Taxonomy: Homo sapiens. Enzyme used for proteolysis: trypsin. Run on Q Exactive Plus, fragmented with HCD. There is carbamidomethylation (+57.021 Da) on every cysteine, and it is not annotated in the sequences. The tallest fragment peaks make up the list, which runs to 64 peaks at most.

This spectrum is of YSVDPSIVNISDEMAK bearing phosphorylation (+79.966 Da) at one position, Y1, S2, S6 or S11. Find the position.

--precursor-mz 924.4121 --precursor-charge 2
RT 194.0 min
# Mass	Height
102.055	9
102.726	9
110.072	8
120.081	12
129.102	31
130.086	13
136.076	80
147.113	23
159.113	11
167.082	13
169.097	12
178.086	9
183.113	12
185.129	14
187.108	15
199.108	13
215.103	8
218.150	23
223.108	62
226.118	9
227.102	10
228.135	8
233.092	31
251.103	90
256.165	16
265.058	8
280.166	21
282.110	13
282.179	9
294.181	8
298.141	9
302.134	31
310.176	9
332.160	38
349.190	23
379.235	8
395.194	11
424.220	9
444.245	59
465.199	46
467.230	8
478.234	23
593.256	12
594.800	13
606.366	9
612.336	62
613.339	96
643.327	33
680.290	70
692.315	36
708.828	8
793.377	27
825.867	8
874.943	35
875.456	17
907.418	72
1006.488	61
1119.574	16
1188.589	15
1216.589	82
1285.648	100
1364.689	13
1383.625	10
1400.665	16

S6, not S2, is consistent with b2+ at 251.103, b4+ at 465.199 and y12++ at 692.315. Take b2+ at 251.103, b4+ at 465.199 and y12++ at 692.315: this evidence fits S6 and not Y1. The fragment evidence, y6+ at 680.290, y8+ at 907.418 and y9+ at 1006.488, agrees with S6 but not with S11. Site: S6. Peptide: YSVDPS[+79.9663]IVNISDEMAK.

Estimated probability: 0.99
Interpreted peaks: 147.11 is y1+; 218.15 is y2+; 349.19 is y3+; 478.23 is y4+; 593.26 is y5+; 680.29 is y6+; 793.38 is y7+; 907.42 is y8+; 1006.49 is y9+; 1119.57 is y10+; 1383.63 is y12+; 692.32 is y12++; 251.10 is b2+; 465.20 is b4+; 129.10 is y1-H2O+; 130.09 is y1-NH3+; 1188.59 is y11-H3PO4+; 594.80 is y11-H3PO4++; 1285.65 is y12-H3PO4+; 643.33 is y12-H3PO4++; 1400.67 is y13-H3PO4+; 233.09 is b2-H2O+; 332.16 is b3-H2O+; 223.11 is a2+; 159.11 is SV-CO internal; 169.10 is SV-H2O internal; 187.11 is SV internal; 215.10 is VD internal; 228.14 is NI internal; 265.06 is PS[+79.9663] internal; 302.13 is SVD internal; 102.06 is immonium E; 136.08 is immonium Y